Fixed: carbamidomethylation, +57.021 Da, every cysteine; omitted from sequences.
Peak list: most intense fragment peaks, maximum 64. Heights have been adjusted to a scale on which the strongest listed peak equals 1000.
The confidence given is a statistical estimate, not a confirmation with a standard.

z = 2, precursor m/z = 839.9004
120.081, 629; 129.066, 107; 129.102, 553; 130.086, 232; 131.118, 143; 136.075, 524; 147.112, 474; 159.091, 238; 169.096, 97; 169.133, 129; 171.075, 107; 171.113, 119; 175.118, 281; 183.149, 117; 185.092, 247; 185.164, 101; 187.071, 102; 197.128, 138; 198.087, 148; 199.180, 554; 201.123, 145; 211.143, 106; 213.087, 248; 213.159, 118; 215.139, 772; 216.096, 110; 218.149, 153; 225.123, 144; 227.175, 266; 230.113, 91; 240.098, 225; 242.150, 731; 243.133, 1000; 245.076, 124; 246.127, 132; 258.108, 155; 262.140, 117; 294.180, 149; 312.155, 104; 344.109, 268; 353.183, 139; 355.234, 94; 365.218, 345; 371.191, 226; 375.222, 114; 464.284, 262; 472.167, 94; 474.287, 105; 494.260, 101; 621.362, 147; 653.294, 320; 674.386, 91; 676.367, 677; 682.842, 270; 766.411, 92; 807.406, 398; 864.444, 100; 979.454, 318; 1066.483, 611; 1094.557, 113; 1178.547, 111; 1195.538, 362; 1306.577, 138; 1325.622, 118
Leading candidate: LELQESGDMPDVFAK (almost certain)
Modifications: none
Chemical formula: C73H115N17O26S
Explained intensity: 62%
Bonds covered: 10 of 14
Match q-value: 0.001
Source protein: FACT complex subunit SSRP1 (PANT1444_LOCUS3342, A0A7S0E5U4)
Taxon: Phaeocystis antarctica
Order not shown by the fragments: L1-E2, L3-Q4, G7-D8, P10-D11
Peaks accounted for:
mz,ion
120.081,imm(F)
129.102,y1-H2O
130.086,y1-NH3
147.112,y1
185.092,internal PD-CO
201.123,y2-NH3
213.087,internal PD
215.139,a2
218.149,y2
225.123,b2-H2O
230.113,internal QE-CO
240.098,internal QE-H2O
242.150,internal LQ
243.133,b2
258.108,internal QE
312.155,internal PDV
353.183,internal ELQ-H2O
365.218,y3
371.191,internal ELQ
464.284,y4
653.294,y12-H2O(2+)
676.367,y6
807.406,y7
979.454,y9
1066.483,y10
1195.538,y11

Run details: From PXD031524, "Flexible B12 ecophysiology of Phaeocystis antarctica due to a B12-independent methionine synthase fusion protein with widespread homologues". Organism(s): Phaeocystis antarctica. Proteins were cut into peptides with trypsin. Instrument for these spectra: Q Exactive.